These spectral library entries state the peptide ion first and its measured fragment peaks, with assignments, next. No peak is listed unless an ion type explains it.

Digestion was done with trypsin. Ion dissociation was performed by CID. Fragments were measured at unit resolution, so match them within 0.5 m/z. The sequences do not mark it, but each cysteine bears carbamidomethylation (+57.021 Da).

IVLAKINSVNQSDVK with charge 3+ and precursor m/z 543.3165
- '185.06': 67 [a2]
- '212.99': 74 [b2]
- '326.09': 28 [b3]
- '397.25': 23 [b4]
- '420.28': 113 [b8^2]
- '469.59': 221 [b9^2]
- '472.62': 167 [y13^3]
- '525.32': 84 [b5]
- '526.83': 164 [b10^2]
- '576.13': 138 [y5]
- '577.16': 66 [y5+i]
- '652.31': 125 [y12^2]
- '708.44': 999 [y13^2]
- '938.37': 34 [b9]
Match confidence: 99%